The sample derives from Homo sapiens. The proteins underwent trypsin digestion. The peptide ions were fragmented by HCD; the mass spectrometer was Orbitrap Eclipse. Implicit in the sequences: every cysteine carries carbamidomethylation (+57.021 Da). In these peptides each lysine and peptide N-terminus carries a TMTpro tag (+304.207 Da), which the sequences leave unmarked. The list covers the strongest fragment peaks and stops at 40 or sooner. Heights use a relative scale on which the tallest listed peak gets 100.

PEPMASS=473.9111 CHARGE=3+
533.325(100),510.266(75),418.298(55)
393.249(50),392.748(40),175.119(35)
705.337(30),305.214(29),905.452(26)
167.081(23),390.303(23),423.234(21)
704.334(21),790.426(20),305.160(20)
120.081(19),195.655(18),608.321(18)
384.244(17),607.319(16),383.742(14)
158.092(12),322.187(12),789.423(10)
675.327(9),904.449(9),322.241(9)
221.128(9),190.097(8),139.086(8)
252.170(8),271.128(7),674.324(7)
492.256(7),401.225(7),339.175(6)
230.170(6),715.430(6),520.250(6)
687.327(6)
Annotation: 120.081 immonium F; 158.092 y1-17; 175.119 y1; 305.160 y2-17; 305.214 intact tag; 322.187 y2; 390.303 a1; 418.298 b1; 423.234 y3; 492.256 y4-18; 510.266 y4; 533.325 b2; 607.319 y5; 715.430 b4-98; 789.423 y7-98; 904.449 y8-98
Peptide: IDIS(ph)PSTFR, probability 99%
Error: -1.2 ppm
Intensity explained: 55%
Cleavages seen: 7 of 8
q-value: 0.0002
Protein's organism: Homo sapiens
Order not shown by the fragments: I3-S4